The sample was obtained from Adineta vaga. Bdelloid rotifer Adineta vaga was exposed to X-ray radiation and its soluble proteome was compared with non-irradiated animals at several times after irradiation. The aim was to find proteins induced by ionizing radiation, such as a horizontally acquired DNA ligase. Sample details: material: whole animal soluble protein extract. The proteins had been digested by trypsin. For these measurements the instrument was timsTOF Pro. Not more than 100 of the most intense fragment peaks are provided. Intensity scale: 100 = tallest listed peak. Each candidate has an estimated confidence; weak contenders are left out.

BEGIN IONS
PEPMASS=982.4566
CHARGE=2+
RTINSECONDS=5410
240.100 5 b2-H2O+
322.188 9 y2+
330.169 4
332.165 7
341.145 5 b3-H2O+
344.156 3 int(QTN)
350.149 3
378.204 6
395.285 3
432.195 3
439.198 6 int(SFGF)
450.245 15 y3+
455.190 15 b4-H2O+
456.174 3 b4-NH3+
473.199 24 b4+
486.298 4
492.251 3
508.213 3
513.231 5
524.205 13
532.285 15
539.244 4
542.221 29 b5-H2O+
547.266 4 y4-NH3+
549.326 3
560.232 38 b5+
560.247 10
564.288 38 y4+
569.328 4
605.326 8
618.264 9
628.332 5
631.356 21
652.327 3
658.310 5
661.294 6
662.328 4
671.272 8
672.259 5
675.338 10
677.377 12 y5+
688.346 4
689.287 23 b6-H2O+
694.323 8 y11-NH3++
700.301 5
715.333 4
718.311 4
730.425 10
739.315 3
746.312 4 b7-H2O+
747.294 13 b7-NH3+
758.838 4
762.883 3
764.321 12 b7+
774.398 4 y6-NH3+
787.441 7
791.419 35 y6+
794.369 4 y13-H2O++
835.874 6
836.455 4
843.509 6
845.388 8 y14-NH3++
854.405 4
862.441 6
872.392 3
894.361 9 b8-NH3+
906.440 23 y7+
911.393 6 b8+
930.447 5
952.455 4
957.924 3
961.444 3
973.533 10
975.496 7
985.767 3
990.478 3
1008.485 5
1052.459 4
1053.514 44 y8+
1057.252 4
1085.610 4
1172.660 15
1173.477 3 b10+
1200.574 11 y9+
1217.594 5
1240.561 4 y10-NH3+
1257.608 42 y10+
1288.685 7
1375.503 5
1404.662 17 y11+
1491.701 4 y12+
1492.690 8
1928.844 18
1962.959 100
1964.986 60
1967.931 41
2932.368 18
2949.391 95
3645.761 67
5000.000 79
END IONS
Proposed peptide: [Acetyl]-SQTNSFGFFDNINQFR 99%
Elemental formula: C88H122N24O28; Calculated mass: 1962.8860 Da; Mass error: +6.4 ppm; Intensity explained: 37%; Bond coverage: 11 of 15; Protein: Integral membrane protein (B3G3X3); Protein positions: 2-17; Residues the ladder does not order: S1-N4, F15-R16